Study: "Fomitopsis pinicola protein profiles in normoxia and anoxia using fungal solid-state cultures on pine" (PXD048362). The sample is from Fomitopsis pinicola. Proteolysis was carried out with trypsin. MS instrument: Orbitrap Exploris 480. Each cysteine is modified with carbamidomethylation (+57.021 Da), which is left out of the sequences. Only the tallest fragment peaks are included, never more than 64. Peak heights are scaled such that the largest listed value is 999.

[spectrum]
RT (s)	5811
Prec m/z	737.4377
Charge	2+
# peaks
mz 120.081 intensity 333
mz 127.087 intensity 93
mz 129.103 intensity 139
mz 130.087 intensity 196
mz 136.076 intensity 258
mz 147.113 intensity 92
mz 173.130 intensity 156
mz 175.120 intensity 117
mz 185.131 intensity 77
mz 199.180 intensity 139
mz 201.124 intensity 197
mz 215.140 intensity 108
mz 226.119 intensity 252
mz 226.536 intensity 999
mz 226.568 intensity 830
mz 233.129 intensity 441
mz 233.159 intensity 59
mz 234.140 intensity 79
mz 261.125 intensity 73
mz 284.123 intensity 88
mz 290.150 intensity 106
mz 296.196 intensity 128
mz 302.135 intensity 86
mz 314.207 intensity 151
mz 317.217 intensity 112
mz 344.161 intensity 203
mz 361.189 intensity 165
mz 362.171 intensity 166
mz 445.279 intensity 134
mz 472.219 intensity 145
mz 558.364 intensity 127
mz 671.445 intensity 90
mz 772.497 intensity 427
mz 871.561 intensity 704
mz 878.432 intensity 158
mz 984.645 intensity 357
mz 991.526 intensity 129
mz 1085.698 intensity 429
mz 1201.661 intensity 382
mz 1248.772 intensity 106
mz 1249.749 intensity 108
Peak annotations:
147.11 y1+ +K
317.22 y3+ +GI
445.28 y4+ +Q
558.36 y5+ +L
671.45 y6+ +L
772.50 y7+ +T
871.56 y8+ +V
984.65 y9+ +I
1085.70 y10+ +T
1248.77 y11+ +Y
226.12 b3+ +AGP
129.10 y1-H2O+
130.09 y1-NH3+
472.22 b5-H2O+
296.20 internal TIV-H2O
314.21 internal TIV
344.16 internal PYT-H2O
362.17 internal PYT
136.08 immonium Y
Best hit: AGPYTIVTLLQGIK
Confidence: 99%
Chemical formula: C69H116N16O19
Share of listed intensity explained: 46%
Bond coverage: 10 of 13
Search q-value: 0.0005
Protein match: beta-galactosidase (FOMPIDRAFT_1152995, S8EYH2)
Location: 550-563
Observed mass: 1472.861 Da
Residues whose order the peaks leave open: A1-P3, G12-I13